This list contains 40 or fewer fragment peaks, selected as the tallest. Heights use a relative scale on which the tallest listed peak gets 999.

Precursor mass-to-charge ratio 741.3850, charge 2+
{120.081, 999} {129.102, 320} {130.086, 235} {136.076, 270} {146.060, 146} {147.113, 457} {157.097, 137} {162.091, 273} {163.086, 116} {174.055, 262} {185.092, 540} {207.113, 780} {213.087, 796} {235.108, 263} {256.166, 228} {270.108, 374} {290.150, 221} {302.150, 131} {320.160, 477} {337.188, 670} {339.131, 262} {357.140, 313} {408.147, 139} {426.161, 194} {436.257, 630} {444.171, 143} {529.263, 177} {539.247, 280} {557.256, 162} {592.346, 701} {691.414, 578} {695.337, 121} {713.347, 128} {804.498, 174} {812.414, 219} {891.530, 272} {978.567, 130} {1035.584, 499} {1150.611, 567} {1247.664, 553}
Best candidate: FSPDGSSIVGVVW[Trp->Kynurenin]K
Confidence: 90%
Modifications: oxidation to kynurenine on W13 | Monoisotopic mass: 1480.7562 Da | Mass error: -0.5 ppm | Explained intensity: 80% | Cleavages seen: 11 of 13 | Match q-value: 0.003 | Observed mass: 1480.755 Da | Order taken from the database: F1-S2, G10-V11
Annotation:
imm(F): 120.081
y1-H2O: 129.102
y1-NH3: 130.086
y1: 147.113
internal VG: 157.097
internal SP: 185.092
a2: 207.113
internal PD: 213.087
b2: 235.108
internal VGV: 256.166
internal PDG: 270.108
internal VW[Trp->Kynurenin]: 290.150
y2-NH3: 320.160
y2: 337.188
internal SPDG: 357.140
y3: 436.257
internal PDGSS: 444.171
internal PDGSSI: 557.256
y5: 592.346
y6: 691.414
y7: 804.498
y8: 891.530
y9: 978.567
y10: 1035.584
y11: 1150.611
y12: 1247.664

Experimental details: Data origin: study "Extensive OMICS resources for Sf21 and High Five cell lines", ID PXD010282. Organisms in this study: Spodoptera frugiperda and Trichoplusia ni. Sample details: strain: Sf21; material: cells; extract: tryptic peptides, high pH reversed-phase prefractionated; method: MaxQuant Andromeda peak list, HCD FTMS. The protein sample was treated with trypsin for digestion. These are deconvoluted peaks, so an ion of higher charge, the precursor included, can appear at its 1+ m/z.